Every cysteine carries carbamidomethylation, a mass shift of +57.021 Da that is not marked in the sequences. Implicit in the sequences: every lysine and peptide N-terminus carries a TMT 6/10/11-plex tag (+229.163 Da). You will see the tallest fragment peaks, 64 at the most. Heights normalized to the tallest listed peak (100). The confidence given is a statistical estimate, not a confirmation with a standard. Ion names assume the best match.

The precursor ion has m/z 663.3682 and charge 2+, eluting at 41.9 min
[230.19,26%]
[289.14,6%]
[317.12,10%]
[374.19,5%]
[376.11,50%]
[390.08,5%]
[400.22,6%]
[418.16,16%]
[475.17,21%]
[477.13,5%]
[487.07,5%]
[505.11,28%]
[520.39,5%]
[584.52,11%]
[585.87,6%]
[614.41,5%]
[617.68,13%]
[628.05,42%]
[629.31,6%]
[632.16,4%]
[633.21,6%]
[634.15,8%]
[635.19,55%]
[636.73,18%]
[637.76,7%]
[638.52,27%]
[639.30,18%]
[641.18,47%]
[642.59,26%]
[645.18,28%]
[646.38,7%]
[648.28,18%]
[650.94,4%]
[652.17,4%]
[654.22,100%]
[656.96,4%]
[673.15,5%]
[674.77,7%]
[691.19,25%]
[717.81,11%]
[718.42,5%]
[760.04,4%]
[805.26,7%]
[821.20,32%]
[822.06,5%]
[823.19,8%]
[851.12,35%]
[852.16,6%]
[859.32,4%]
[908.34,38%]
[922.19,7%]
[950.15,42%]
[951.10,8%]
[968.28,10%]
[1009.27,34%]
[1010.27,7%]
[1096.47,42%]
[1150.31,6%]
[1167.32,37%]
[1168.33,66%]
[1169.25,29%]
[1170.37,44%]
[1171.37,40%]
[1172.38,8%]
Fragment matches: a1 = 289.14; b1 = 317.12; y1 = 376.11; a2 = 390.08; b2-18 = 400.22; b2 = 418.16; y2 = 475.17; a3 = 477.13; b3-18 = 487.07; b3 = 505.11; y3 = 635.19; precursor-18^2 = 654.22; b4-18 = 673.15; b4 = 691.19; y4 = 821.20; y4 M+1 = 822.06; a5 = 823.19; b5 = 851.12; b5 M+1 = 852.16; y5 = 908.34; b6 = 950.15; b6 M+1 = 951.10; y6 = 1009.27; y6 M+1 = 1010.27
Plausible peptides:
* STSWCVK - confident, 99%
Modified residues: only the fixed ones; Molecular formula: C53[13C]8H98N12[15N]2O16S; Intensity explained: 45%; Bonds covered: 6 of 6; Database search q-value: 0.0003; Protein match: VPS10 domain-containing receptor SorCS2 (Sorcs2, Q9EPR5); Species: Mus musculus; Neutral mass: 1324.722 Da

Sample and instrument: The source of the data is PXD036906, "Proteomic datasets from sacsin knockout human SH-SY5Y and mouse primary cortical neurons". The sample is from Mus musculus. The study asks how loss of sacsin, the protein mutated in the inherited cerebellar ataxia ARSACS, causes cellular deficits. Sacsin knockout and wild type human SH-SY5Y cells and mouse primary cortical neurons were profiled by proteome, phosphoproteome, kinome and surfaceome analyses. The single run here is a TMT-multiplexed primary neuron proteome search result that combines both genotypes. The peptides result from digestion with trypsin. Fragmentation method: CID. Fragment tolerance: 0.5 m/z.